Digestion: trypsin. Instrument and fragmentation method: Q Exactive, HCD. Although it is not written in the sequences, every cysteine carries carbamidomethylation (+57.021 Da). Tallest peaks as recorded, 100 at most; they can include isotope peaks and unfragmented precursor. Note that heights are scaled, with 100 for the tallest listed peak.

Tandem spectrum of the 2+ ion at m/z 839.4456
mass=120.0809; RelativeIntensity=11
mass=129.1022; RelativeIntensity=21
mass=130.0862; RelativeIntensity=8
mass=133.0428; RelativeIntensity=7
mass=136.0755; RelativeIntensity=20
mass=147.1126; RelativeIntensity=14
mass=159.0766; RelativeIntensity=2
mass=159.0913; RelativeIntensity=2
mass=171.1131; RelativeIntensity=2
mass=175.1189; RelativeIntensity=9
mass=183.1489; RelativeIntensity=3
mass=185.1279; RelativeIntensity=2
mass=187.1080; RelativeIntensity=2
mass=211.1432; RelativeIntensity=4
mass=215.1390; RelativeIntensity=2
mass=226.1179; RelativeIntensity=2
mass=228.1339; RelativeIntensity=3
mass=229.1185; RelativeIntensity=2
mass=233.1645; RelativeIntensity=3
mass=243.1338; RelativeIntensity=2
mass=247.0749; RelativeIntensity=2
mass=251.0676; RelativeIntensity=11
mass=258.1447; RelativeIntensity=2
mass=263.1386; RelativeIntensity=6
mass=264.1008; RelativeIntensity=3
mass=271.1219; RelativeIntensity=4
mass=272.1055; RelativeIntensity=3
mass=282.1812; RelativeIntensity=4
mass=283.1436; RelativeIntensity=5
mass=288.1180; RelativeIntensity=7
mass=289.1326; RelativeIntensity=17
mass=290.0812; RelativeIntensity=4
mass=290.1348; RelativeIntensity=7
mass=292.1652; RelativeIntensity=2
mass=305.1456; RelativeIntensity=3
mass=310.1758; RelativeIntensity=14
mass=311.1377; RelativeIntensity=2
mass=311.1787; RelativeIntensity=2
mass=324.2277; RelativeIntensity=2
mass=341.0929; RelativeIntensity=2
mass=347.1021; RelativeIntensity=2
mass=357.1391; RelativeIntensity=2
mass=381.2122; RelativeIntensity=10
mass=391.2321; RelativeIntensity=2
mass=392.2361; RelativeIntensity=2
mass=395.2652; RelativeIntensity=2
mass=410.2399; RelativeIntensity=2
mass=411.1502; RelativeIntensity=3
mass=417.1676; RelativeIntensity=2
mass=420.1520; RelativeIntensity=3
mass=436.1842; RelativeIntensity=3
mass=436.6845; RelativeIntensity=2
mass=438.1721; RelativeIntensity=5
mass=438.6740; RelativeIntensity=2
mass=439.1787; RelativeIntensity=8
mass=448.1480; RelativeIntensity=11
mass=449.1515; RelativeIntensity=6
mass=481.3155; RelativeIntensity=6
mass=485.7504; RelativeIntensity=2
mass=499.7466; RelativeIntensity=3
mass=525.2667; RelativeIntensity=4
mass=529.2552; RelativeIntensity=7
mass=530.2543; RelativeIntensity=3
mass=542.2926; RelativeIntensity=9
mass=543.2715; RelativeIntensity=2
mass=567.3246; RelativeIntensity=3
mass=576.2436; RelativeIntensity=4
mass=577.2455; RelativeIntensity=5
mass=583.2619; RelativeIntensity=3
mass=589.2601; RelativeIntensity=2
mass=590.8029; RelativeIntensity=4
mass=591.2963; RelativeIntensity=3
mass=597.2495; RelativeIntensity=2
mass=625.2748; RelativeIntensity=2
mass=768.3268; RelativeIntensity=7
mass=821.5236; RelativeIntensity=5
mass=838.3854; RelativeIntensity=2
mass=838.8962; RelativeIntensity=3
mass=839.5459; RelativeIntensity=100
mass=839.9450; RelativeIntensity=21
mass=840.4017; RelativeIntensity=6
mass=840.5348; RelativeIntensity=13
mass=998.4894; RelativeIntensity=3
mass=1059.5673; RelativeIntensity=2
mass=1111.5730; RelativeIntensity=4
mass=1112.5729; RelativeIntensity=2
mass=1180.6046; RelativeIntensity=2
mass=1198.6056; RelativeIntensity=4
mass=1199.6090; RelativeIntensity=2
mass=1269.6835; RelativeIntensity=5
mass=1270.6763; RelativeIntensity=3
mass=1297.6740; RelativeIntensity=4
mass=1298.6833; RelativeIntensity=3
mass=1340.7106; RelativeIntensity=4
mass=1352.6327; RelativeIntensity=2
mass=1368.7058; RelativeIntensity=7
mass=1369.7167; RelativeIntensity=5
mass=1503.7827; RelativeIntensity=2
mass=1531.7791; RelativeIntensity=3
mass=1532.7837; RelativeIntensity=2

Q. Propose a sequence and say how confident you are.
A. {"LNEEERNLLSVAYK": "confident"}

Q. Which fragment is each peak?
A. 129.1022 (y1-18); 130.0862 (y1-17); 136.0755 (imm(Y)); 147.1126 (y1); 228.1339 (b2); 258.1447 (SVA internal); 292.1652 (y2-18); 310.1758 (y2); 311.1787 (y2 isotope); 381.2122 (y3); 499.7466 (b8^2); 590.8029 (b10-18^2); 591.2963 (b10-17^2); 597.2495 (b5-18); 998.4894 (b8); 1111.5730 (b9); 1112.5729 (b9 isotope); 1180.6046 (b10-18); 1198.6056 (b10); 1199.6090 (b10 isotope); 1269.6835 (a11); 1270.6763 (a11 isotope); 1297.6740 (b11); 1298.6833 (b11 isotope); 1340.7106 (a12); 1368.7058 (b12); 1369.7167 (b12 isotope); 1503.7827 (a13); 1531.7791 (b13); 1532.7837 (b13 isotope)